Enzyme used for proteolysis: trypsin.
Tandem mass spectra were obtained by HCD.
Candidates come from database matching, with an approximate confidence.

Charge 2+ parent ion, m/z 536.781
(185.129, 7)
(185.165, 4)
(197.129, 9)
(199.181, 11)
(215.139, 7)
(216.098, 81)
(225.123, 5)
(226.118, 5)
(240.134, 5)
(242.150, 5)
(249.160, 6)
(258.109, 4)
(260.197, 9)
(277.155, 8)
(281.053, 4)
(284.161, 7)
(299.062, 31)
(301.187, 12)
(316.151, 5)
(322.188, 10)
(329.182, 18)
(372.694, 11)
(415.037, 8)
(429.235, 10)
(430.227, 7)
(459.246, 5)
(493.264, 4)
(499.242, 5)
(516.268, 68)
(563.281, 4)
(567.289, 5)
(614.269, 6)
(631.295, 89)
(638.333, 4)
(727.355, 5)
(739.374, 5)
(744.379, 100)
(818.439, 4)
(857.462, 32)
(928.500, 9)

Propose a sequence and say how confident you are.
1) SGALLDGHFR (very strong)

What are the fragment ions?
y2 = 322.188; y3 = 459.246; y4 = 516.268; y5 = 631.295; y5^2 = 316.151; y6 = 744.379; y6^2 = 372.694; y7 = 857.462; y7^2 = 429.235; y8 = 928.500; y9^2 = 493.264; b3 = 216.098; b4 = 329.182; y4-NH3 = 499.242; y5-NH3 = 614.269; y6-NH3 = 727.355; a4 = 301.187; int. AL = 185.129; int. GAL = 242.150

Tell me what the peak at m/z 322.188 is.
The identity of the m/z 322.188 peak is y2: the last 2 residues (FR), charge 1+.

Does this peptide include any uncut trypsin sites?
Missed sites: 0.

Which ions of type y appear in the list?
y2, y3, y4, y5, y6, y7, y8 and y9.